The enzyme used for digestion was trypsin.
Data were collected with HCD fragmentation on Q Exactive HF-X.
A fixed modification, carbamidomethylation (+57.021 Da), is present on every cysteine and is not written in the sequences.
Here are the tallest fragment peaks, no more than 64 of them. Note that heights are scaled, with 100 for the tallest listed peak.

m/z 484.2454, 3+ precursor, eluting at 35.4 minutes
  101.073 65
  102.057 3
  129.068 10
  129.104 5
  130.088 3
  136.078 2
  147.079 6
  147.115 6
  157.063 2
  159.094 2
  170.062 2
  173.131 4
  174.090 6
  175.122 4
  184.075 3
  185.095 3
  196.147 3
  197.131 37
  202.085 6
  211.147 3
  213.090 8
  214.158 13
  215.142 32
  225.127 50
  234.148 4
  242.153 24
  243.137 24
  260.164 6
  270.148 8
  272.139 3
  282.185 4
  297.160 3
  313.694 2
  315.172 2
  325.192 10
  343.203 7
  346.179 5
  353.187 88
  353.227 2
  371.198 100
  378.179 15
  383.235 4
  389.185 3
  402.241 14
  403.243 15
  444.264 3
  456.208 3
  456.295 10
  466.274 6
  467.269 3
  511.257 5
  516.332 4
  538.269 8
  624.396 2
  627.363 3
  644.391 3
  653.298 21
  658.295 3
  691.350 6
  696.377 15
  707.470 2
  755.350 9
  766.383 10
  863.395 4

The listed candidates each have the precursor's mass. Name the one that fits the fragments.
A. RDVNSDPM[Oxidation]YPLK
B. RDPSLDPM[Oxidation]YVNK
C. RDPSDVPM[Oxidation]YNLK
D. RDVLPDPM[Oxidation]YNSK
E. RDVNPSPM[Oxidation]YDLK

Option D.

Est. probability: 0.99
Fragment annotation:
b6: 696.377
y6^2+: 378.179
y6: 755.350
y6-CH4SO: 691.350
y1: 147.115
y1-H2O: 129.104
y6-CH4SO^2+: 346.179
y4: 511.257
y2: 234.148
b2: 272.139
b4-NH3: 467.269
y1-NH3: 130.088
y5: 658.295
imm(Y): 136.078